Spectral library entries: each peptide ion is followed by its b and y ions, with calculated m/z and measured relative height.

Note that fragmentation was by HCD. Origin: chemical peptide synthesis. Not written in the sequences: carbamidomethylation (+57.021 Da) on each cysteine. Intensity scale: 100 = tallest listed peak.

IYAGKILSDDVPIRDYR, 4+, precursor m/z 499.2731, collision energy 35
175.119 7 y1
277.155 7 b2
338.182 100 y2
410.227 6 y6^2
453.209 1 y3
459.761 44 y7^2
517.275 13 y8^2
530.626 3 y13^3
533.308 7 b5
549.634 6 y14^3
573.313 11 y15^3
574.788 6 y9^2
607.324 1 b16^3
609.310 1 y4
618.304 26 y10^2
627.667 11 y16^3
646.392 3 b6
674.846 54 y11^2
722.394 1 y5
731.388 44 y12^2
795.436 2 y13^2
819.447 2 y6
823.947 11 y14^2
859.465 2 y15^2
918.516 1 y7
1033.542 1 y8

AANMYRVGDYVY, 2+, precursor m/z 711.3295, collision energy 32
143.081 9 b2
182.081 33 y1
257.124 17 b3
281.150 11 y2
388.165 2 b4
489.727 4 b9^2
551.228 1 b5
571.258 2 b10^2
707.329 12 b6
806.398 5 b7
863.419 4 b8
871.431 8 y7
978.446 100 b9
1034.494 17 y8
1141.510 58 b10
1165.535 6 y9
1240.578 11 b11
1279.578 5 y10

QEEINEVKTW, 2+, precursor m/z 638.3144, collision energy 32
205.097 50 y1
258.108 36 b2
306.145 100 y2
387.151 37 b3
434.240 91 y3
445.243 3 y7^2
500.235 5 b4
533.308 39 y4
614.278 3 b5
662.351 22 y5
743.321 8 b6
776.394 58 y6
842.389 4 b7
889.478 17 y7
1018.520 19 y8
1071.532 6 b9
1147.563 4 y9

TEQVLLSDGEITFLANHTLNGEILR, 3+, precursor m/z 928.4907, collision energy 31
175.119 25 y1
231.098 34 b2
288.203 5 y2
359.156 100 b3
401.287 9 y3
458.225 53 b4
571.309 22 b5
587.351 10 y5
619.336 4 y11^2
675.878 8 y12^2
701.394 13 y6
749.412 9 y13^2
799.936 22 y14^2
814.478 17 y7
856.478 20 y15^2
886.452 5 b8
915.526 33 y8
920.999 5 y16^2
949.510 41 y17^2
1007.024 28 y18^2
1042.039 18 b19^2
1050.540 88 y19^2
1052.585 32 y9
1107.082 68 y20^2
1163.624 54 y21^2
1166.628 41 y10
1213.158 13 y22^2
1237.665 59 y11
1350.749 31 y12
1497.817 20 y13
1598.865 27 y14

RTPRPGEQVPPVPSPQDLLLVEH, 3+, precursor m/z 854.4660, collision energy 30
156.077 99 y1
256.159 1 b4^2
258.156 2 b2
285.119 38 y2
384.188 23 y3
397.717 6 b7^2
461.746 9 b8^2
497.272 27 y4
511.281 18 b9^2
532.293 4 y9^2
559.807 7 b10^2
575.809 1 y10^2
608.333 7 b11^2
610.356 5 y5
624.335 2 y11^2
657.867 100 b12^2
706.394 3 b13^2
723.440 6 y6
749.910 44 b14^2
770.922 5 y14^2
794.427 2 b7
838.467 1 y7
862.466 6 b16^2
884.486 2 y16^2
919.979 78 b17^2
922.485 2 b8
966.525 1 y8
976.521 30 b18^2
977.518 19 y18^2
1021.554 5 b9
1033.063 36 b19^2
1063.578 4 y9
1089.605 36 b20^2
1139.139 22 b21^2
1203.661 37 b22^2
1247.663 7 y11
1314.728 2 b12
1443.784 1 y13
1540.837 3 y14

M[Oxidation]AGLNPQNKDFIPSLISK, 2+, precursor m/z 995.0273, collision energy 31
147.113 18 y1
219.080 30 b2
234.145 41 y2
276.101 22 b3
347.229 23 y3
389.185 10 b4
460.313 9 y4
503.228 21 b5
543.256 6 b10^2
547.345 4 y5
616.790 6 b11^2
644.398 100 y6
673.332 4 b12^2
728.340 7 b7
743.917 25 y13^2
757.482 9 y7
765.375 4 b14^2
800.938 9 y14^2
821.917 3 b15^2
842.383 4 b8
885.991 6 y16^2
904.550 8 y8
1019.577 13 y9
1085.504 7 b10
1147.672 10 y10
1232.573 10 b11
1261.715 7 y11
1345.657 25 b12
1389.774 4 y12
1486.826 37 y13
1600.869 5 y14

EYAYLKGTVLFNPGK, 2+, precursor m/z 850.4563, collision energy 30
147.113 11 y1
204.134 9 y2
293.113 18 b2
301.187 100 y3
364.150 37 b3
415.230 23 y4
527.214 16 b4
530.811 8 y10^2
562.298 10 y5
587.353 4 y11^2
640.298 8 b5
643.345 1 b11^2
668.885 12 y12^2
675.382 13 y6
704.403 14 y13^2
768.393 3 b6
774.451 6 y7
785.935 7 y14^2
825.414 5 b7
875.499 5 y8
926.462 5 b8
932.520 54 y9
1025.530 7 b9
1060.615 38 y10
1138.614 7 b10
1173.699 18 y11
1285.683 5 b11
1336.762 8 y12
1399.726 15 b12
1407.799 4 y13

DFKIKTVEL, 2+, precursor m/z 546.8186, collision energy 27
132.102 29 y1
261.145 15 y2
263.103 19 b2
360.213 3 y3
391.198 10 b3
415.771 47 y7^2
416.750 2 b7^2
461.261 4 y4
481.271 33 b8^2
489.305 100 y8^2
504.282 26 b4
589.356 30 y5
632.377 5 b5
702.440 67 y6
733.424 8 b6
830.535 41 y7
832.493 27 b7
961.535 23 b8

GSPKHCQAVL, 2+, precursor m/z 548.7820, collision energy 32
132.102 16 y1
145.061 29 b2
231.170 32 y2
398.182 31 b7^2
433.701 100 b8^2
476.755 23 y8^2
483.235 37 b9^2
507.267 4 b5
667.298 9 b6
727.356 5 y6
795.357 11 b7
866.394 40 b8
952.503 15 y8
965.462 10 b9

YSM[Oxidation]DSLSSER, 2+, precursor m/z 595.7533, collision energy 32
175.119 21 y1
251.103 19 b2
304.162 5 y2
391.194 19 y3
398.138 3 b3
470.706 17 y8^2
478.226 64 y4
513.165 6 b4
514.222 14 y9^2
591.310 38 y5
600.197 3 b5
678.342 66 y6
793.369 100 y7
940.404 34 y8
1027.436 37 y9

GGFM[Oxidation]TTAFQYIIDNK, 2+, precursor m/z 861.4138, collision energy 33
115.050 1 b2
147.113 17 y1
261.156 89 y2
262.119 92 b3
376.183 90 y3
409.154 29 b4
489.267 100 y4
602.351 43 y5
682.286 4 b7
765.414 40 y6
893.473 19 y7
957.413 2 b9
1040.541 39 y8
1111.578 36 y9
1120.477 3 b10
1212.626 31 y10
1233.561 1 b11
1313.674 28 y11
1460.709 2 y12
1461.672 2 b13